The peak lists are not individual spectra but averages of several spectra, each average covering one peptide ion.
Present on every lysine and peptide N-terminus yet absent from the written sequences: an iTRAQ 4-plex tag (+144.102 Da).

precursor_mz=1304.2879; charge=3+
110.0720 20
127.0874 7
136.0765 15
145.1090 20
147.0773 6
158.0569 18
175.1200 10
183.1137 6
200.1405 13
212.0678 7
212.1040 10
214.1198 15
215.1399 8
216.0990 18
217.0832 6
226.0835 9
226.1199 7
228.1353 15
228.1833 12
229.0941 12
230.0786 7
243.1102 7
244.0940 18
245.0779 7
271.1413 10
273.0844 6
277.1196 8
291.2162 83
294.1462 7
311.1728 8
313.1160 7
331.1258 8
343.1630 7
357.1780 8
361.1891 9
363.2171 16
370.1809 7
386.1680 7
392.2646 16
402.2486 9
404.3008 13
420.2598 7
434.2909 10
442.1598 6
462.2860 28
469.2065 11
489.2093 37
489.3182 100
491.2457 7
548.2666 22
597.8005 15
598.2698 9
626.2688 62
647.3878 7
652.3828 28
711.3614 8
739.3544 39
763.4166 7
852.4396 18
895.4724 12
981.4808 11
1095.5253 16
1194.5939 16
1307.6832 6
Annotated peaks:
ion	m/z
y1 +K	291.22
y2 +T	392.26
y3 +P	489.32
y4 +Y	652.38
y6 +NE	895.47
b3 +DND	489.21
b4 +H	626.27
b5 +I	739.35
b5 2+	370.18
b6 +I	852.44
b7 +E	981.48
b7 2+	491.25
b8 +N	1095.53
b8 2+	548.27
b9 +V	1194.59
b9 2+	597.80
b10 +I	1307.68
y5-H2O	763.42
a4	598.27
a5	711.36
internal NI-CO	200.14
internal NV	214.12
internal IT	215.14
internal NT	216.10
internal TD	217.08
internal EN-H2O	226.08
internal NI	228.14
internal ND	230.08
internal QN	243.11
internal EN	244.09
internal DE	245.08
internal NTD-H2O	313.12
internal NTD	331.13
internal ENV	343.16
internal IEN	357.18
imm(H)	110.07
imm(Y)	136.08
whole tag	145.11
Plausible peptides:
  DNDHIIENVIQNTDENITSSSMSSNINEYPTK, 0.90
Modified residues: only the fixed ones
Formula: C157[13C]6H260N44[15N]2O63S
Monoisotopic mass: 3909.8418 Da
Share of listed intensity explained: 74%
Bonds covered: 13 of 31
Residues the ladder does not order: D1-D3, Q11-I26, N27-E28

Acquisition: Species sampled: Plasmodium falciparum. How were the ions fragmented? By HCD.